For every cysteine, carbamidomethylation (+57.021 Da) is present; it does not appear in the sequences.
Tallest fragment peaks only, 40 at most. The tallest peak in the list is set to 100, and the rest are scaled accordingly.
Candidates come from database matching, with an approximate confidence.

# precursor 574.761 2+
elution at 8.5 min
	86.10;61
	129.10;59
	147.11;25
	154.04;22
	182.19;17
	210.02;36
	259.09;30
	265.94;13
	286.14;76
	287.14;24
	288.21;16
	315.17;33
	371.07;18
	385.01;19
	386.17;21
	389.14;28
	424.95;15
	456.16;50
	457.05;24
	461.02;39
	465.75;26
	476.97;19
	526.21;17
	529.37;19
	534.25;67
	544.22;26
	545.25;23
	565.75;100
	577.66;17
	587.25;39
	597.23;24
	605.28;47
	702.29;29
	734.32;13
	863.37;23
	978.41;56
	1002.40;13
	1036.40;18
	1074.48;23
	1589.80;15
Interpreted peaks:
y(1): 147.11
y(5): 534.25
y(6): 605.28
y(8): 863.37
b(3): 286.14
b(5): 544.22
b(7): 702.29
b(10): 1002.40
y(1)-H2O: 129.10
y(3)-NH3: 315.17
b(5)-H2O: 526.21
parent-H2O^2: 565.75
internal EE: 259.09
immonium L/I: 86.10
Proposed peptide: LGDEEASDANK (0.99)
Intensity explained: 49% | Bonds covered: 5 of 10 | From protein: Hyaluronan/mRNA-binding protein domain-containing protein (L484_024026, W9RPW5) | Measured neutral mass: 1147.507 Da | Order not fixed by the main ion series: L1-D3, D8-N10

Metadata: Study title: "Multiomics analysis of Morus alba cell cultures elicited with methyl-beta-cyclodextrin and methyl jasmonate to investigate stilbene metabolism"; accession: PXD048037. The sample originates from Morus alba. The digest was prepared with trypsin. The instrument was 6550 iFunnel Q-TOF LC/MS, and the fragmentation method was CID.